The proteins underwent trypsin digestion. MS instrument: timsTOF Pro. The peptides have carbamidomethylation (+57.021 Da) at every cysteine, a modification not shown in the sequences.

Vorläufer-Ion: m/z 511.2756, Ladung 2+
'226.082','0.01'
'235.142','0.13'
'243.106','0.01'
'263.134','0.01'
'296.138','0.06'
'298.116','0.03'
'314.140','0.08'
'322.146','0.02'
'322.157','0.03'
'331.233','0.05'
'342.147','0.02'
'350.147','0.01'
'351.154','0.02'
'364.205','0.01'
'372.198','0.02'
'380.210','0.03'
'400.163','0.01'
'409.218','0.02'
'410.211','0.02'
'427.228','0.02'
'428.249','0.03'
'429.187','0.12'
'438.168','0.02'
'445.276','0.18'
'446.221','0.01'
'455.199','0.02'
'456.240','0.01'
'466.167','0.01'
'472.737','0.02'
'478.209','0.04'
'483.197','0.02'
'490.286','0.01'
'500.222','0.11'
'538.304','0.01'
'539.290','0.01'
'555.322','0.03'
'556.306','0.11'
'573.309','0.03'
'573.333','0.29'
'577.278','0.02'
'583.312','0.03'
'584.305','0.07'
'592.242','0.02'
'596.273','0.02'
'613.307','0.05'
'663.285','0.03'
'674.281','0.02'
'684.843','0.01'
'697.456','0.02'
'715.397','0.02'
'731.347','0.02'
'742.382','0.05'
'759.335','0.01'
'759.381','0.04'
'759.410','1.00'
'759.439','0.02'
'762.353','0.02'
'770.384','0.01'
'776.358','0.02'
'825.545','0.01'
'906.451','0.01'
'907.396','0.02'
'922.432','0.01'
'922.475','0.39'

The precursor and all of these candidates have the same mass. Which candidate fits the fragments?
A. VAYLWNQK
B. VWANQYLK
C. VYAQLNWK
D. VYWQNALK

Pick D, VYWQNALK.

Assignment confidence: 99%
What each peak is: 331.23 (y3+) | 445.28 (y4+) | 573.33 (y5+) | 759.41 (y6+) | 380.21 (y6++) | 922.48 (y7+) | 263.13 (b2+) | 577.28 (b4+) | 762.35 (b6+) | 428.25 (y4-NH3+) | 556.31 (y5-NH3+) | 742.38 (y6-NH3+) | 235.14 (a2+) | 243.11 (internal-QN) | 350.15 (internal-YW) | 427.23 (internal-QNAL) | 429.19 (internal-WQN) | 478.21 (internal-YWQ) | 500.22 (internal-WQNA)